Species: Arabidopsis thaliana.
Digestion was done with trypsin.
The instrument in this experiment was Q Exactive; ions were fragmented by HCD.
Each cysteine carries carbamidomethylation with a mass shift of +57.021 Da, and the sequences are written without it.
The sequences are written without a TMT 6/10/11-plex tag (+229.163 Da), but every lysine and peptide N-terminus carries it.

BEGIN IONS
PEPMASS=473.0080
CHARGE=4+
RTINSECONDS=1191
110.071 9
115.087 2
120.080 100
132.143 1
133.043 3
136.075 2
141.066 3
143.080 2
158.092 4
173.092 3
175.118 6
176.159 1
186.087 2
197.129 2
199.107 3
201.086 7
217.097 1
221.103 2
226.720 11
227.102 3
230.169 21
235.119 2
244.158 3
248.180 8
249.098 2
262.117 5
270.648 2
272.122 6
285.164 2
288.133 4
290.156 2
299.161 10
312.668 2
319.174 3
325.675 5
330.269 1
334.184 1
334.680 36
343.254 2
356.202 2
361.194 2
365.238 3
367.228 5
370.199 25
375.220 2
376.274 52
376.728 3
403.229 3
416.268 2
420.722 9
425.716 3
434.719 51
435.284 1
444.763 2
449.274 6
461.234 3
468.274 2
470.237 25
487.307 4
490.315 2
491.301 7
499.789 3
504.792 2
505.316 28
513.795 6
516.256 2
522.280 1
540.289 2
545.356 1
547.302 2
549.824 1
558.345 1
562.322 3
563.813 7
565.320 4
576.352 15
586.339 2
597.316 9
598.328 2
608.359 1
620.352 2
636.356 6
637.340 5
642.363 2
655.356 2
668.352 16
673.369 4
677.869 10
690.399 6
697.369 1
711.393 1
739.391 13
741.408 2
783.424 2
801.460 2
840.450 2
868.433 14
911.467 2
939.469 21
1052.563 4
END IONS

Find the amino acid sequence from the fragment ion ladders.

Neutral mass 1888.003 Da (precursor m/z 473.0080, 4+).

For the y series, read from the C-terminus and start from water plus a proton (19.018):
y1 376.274: +357.256 = K(+229.16)
y2 505.316: +129.042 = E
y3 576.352: +71.036 = A
y4 690.399: +114.047 = N
Beyond the last y ion, up to the whole peptide (MH+): 1198.61 = a stretch of undetermined residues

b series from the N-terminal end, starting value H+ (1.007):
b1 367.228: +366.221 = H with the terminal +229.16
b2 468.274: +101.046 = T
b3 597.316: +129.042 = E
b4 668.352: +71.036 = A
b5 739.391: +71.039 = A
b6 868.433: +129.042 = E
b7 939.469: +71.036 = A

The complement of y 690.399 lies 260.15 from b 939.469: a gap that could be F + L/I

The steps fix HTEAAEA[260.15]NAEK, where a mass stands for residues that they leave open.

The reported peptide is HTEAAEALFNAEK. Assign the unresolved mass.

The gap of 260.15 is LF, calculated 260.152.
Calculated mass 1888.010 Da; observed 1888.003 Da.

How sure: 99%
Fragment annotation: 110.071 (immonium H), 115.087 (internal-AA-CO), 120.080 (immonium F), 143.080 (internal-AA), 158.092 (internal-NA-CO), 173.092 (internal-EA-CO), 186.087 (internal-NA), 201.086 (internal-EA), 230.169 (tag ion), 244.158 (y2-H2O++), 262.117 (internal-FN), 272.122 (internal-EAA), 290.156 (b3-H2O++), 299.161 (b3++), 325.675 (b4-H2O++), 334.680 (b4++), 361.194 (b5-H2O++), 367.228 (b1), 370.199 (b5++), 376.274 (y1), 425.716 (b6-H2O++), 434.719 (b6++), 461.234 (b7-H2O++), 468.274 (b2), 470.237 (b7++), 487.307 (y2-H2O), 505.316 (y2), 558.345 (y3-H2O), 576.352 (y3), 597.316 (b3), 598.328 (b3 iso1), 668.352 (b4), 673.369 (y4-NH3), 690.399 (y4), 711.393 (a5), 739.391 (b5), 868.433 (b6), 911.467 (a7), 939.469 (b7)
Likely interfering peptide: FTSAFPHVER [z=3] - 175.118 (y1), 403.229 (y3), 540.289 (y4), 565.320 (b3), 636.356 (b4), 637.340 (y5), 783.424 (b5)